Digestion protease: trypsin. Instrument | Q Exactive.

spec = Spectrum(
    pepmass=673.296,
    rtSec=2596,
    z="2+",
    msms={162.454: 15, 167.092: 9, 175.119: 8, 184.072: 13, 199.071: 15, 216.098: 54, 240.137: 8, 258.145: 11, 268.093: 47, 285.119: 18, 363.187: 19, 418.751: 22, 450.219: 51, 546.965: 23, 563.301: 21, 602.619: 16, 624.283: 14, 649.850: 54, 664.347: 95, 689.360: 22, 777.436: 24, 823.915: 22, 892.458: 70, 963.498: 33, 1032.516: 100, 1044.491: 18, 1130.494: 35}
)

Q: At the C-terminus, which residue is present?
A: K, lysine.

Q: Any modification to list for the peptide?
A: Yes, it carries phosphorylation on S3.

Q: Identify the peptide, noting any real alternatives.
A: SQS[+79.9663]ADITLSSEK (secure)

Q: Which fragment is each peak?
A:
ion	m/z
y3	363.187
y4	450.219
y5	563.301
y6	664.347
y7	777.436
y8	892.458
y9	963.498
y10	1130.494
b2	216.098
y2-H2O	258.145
y10-H3PO4	1032.516
b2-NH3	199.071
b3-H3PO4	285.119

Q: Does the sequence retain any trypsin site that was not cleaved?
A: No site was missed.

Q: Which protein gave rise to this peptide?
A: Homer protein homolog 3-like isoform X1 (LOC113111933, A0A6P6QH91, Carassius auratus), residues 167 to 178; the same sequence is also encoded elsewhere (other genes: 2).

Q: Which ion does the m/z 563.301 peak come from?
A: The annotation at m/z 563.301 is y5, which stands for the last 5 residues (LSSEK), charge 1+.